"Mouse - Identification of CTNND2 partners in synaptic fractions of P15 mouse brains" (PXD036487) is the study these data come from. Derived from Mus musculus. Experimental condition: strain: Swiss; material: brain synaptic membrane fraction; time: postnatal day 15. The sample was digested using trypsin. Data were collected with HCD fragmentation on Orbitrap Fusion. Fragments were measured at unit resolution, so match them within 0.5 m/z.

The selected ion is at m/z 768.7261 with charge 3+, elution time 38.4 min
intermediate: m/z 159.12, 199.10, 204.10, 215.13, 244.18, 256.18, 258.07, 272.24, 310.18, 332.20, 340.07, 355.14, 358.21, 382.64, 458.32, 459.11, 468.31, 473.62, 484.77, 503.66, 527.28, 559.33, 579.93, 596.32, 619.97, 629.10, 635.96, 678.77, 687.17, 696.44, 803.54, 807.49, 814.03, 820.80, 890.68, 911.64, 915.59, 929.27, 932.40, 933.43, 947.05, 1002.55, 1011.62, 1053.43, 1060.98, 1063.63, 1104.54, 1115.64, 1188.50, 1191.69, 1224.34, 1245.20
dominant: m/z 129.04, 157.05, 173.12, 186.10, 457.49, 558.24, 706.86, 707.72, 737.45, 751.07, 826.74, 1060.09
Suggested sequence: GKPELQSSASQQMLNFPEKGK, probability 99%
Modified residues: none | Calculated mass: 2303.1580 Da | Share of listed intensity explained: 31% | Taxon: Mus musculus | Neutral mass: 2303.156 Da | Residues the ladder does not order: G1-K2, S7-Q11, L14-F16, P17-E18, G20-K21
Ion assignments: y1-H2O (129.04); b2 (186.10); y2 (204.10); y3 (332.20); y5 (558.24); y5 M+1 (559.33); y10^2+ (596.32); y15^2+ (826.74); y16^2+ (890.68); y8 (932.40); y8 M+1 (933.43); y17^2+ (947.05); y18^2+ (1011.62); y19^2+ (1060.09); y9 (1063.63); y10 (1191.69)